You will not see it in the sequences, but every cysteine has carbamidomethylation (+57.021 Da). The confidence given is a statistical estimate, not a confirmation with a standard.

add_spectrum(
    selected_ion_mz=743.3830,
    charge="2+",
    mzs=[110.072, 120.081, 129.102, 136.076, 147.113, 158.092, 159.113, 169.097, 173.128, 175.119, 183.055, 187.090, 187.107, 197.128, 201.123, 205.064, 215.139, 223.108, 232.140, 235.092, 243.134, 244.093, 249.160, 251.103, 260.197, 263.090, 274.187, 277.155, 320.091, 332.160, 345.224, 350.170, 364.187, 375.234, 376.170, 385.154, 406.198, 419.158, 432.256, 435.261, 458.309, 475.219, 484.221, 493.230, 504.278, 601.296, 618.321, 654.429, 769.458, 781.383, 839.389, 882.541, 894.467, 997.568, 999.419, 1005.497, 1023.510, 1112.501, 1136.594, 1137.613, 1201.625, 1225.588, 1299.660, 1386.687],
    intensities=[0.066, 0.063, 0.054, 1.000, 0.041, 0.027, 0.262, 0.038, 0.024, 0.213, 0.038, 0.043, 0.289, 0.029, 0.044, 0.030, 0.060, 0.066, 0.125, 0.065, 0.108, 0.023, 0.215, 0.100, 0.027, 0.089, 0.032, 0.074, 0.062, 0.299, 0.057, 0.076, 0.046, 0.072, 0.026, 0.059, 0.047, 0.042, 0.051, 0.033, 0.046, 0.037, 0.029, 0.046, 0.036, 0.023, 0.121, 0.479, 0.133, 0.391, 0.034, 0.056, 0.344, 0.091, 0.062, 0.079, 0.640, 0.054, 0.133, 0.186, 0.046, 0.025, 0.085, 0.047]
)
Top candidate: VSYIEIYNETVR
Est. probability: 99%
Mods: none
Precursor mass error: +0.2 ppm
Intensity explained: 69%
Species: Spodoptera frugiperda
Precursor neutral mass: 1484.751 Da
Order taken from the database: none
Marked peaks: 175.12 [y1] | 274.19 [y2] | 375.23 [y3] | 504.28 [y4] | 618.32 [y5] | 781.38 [y6] | 894.47 [y7] | 1023.51 [y8] | 1136.59 [y9] | 1299.66 [y10] | 1386.69 [y11] | 187.11 [b2] | 350.17 [b3] | 158.09 [y1-NH3] | 601.30 [y5-NH3] | 1005.50 [y8-H2O] | 169.10 [b2-H2O] | 332.16 [b3-H2O] | 159.11 [a2] | 173.13 [internal TV-CO] | 201.12 [internal TV] | 215.14 [internal IE-CO] | 223.11 [internal SY-CO] | 243.13 [internal IE] | 244.09 [internal NE] | 249.16 [internal YI-CO] | 251.10 [internal SY] | 277.16 [internal YI] | 364.19 [internal SYI] | 406.20 [internal YIE] | 493.23 [internal SYIE] | 136.08 [imm(Y)]

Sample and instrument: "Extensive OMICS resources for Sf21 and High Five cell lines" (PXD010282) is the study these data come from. Organisms in this study: Spodoptera frugiperda and Trichoplusia ni. Sample details: strain: Sf21; material: cells; extract: tryptic peptides, high pH reversed-phase prefractionated; method: MaxQuant Andromeda peak list, HCD FTMS. Protein cleavage by trypsin. Charge deconvolution was applied to those fragments whose charge was readable.